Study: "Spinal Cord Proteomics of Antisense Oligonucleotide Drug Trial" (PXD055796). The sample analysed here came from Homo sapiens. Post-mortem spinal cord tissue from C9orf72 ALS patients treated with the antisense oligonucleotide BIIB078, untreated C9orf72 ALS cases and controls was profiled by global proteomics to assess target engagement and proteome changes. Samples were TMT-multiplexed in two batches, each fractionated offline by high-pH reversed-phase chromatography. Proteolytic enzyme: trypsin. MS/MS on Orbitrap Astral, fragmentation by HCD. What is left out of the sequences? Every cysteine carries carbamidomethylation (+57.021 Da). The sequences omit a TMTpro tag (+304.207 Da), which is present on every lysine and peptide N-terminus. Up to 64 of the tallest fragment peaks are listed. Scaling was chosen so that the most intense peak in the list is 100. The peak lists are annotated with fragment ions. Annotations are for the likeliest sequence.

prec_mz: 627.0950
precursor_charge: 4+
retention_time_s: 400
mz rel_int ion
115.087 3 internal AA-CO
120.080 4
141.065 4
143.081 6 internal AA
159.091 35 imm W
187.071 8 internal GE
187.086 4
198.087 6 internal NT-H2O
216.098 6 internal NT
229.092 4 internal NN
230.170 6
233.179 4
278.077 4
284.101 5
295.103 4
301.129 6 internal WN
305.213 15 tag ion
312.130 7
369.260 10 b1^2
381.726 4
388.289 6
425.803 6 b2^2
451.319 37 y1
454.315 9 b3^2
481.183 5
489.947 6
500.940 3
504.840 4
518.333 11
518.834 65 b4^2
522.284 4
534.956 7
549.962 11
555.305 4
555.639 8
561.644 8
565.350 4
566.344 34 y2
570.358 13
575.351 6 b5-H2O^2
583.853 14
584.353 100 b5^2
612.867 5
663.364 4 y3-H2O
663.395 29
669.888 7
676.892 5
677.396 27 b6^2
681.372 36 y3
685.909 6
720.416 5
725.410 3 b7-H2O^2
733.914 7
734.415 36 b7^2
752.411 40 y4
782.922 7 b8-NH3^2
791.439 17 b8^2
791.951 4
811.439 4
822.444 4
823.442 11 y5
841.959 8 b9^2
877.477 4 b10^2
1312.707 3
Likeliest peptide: KLGEMWNNTAADDK 99%
PTMs: only the fixed ones
Mass error: -0.2 ppm
Matched intensity: 70%
Bond coverage: 13 of 13
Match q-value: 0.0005
Precursor neutral mass: 2504.351 Da